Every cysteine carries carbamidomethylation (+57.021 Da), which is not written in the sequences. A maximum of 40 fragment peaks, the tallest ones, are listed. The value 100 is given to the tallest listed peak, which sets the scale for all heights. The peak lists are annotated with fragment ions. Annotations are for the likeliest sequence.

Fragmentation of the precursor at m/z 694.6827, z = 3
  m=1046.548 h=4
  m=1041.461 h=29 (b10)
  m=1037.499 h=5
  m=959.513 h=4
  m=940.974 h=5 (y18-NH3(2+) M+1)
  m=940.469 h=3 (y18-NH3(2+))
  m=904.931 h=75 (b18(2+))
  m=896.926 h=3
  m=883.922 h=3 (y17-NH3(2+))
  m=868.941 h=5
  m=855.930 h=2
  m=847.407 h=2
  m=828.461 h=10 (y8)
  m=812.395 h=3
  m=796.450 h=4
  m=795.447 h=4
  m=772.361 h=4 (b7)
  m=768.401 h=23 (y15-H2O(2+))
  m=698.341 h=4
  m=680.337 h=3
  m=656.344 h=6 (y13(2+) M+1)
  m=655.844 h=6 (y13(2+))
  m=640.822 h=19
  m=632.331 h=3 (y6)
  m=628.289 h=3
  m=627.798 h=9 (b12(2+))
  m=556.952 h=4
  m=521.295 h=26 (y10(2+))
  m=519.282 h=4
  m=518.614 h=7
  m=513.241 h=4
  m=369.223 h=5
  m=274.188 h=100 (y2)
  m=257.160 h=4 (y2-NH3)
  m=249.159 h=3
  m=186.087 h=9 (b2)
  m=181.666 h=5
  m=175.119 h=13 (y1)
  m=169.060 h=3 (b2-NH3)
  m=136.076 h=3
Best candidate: GQLDDSRPGN(+0.98)GRPVTAADVR
ID confidence: fairly confident, 90%
Lower-ranked matches: -
Formula: C84H140N30O32 | Calculated mass: 2081.0250 Da | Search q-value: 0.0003 | Protein match: Conserved protein (Rv1732c, P71990) | Position in protein: 136-155 | Observed mass: 2081.026 Da | Residues whose order the peaks leave open: G1-Q2, L3-R7, P8-N10, G11-R12, P13-V14, T15-D18

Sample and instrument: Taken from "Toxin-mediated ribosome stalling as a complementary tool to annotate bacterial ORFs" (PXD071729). The biological material was derived from Mycobacterium tuberculosis H37Rv. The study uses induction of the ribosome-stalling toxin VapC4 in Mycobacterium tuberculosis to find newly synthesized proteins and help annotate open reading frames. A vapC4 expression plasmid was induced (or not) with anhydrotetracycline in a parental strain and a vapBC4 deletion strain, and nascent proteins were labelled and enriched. Protease: trypsin. Data were collected on Orbitrap Eclipse.